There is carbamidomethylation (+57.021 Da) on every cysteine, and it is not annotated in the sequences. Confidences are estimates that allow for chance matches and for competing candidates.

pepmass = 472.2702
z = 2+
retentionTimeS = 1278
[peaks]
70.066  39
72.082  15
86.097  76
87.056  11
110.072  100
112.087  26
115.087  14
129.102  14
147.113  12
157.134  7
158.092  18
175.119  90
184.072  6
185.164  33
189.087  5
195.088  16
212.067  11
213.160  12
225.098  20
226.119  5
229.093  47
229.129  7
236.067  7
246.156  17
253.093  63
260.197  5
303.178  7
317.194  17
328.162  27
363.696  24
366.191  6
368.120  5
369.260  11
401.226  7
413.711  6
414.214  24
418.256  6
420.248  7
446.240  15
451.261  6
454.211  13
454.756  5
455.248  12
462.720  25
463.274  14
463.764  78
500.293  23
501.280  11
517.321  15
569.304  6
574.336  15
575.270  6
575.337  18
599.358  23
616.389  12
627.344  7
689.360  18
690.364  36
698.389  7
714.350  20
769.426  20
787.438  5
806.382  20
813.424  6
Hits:
#1 IVREEAAR [probable]
Calculated monoisotopic mass: 942.5247 Da; Error: +1.2 ppm; Observed mass: 942.526 Da; Stretches of unproven order: I1-V2
Fragment assignments:
175.12: y_1
246.16: y_2
317.19: y_3
446.24: y_4
575.27: y_5
366.19: y_6^2
213.16: b_2
369.26: b_3
627.34: b_5
698.39: b_6
769.43: b_7
158.09: y_1-17
229.13: y_2-17
714.35: y_6-17
813.42: y_7-17
185.16: a_2
463.76: p-17^2
72.08: imm V
86.10: imm L/I
112.09: imm R-17
Likely interfering peptide: NNVVVSRR/2 at m/z 472.27, with b_2 229.09, b_3 328.16, y_3 418.26, y_4 517.32, y_5 616.39

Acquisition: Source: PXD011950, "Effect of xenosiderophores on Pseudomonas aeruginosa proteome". Derived from Pseudomonas aeruginosa PAO1. Cells lysed by sonication; protein precipitated with ammonium acetate in methanol, reduced, alkylated and digested with trypsin; nanoLC-MS/MS on an EASY-nLC 1000 with a Q Exactive Plus, label-free shotgun proteomics. Conditions of this sample: strain: PAO1; material: cell lysate; medium: iron-starvation medium. Enzyme: trypsin.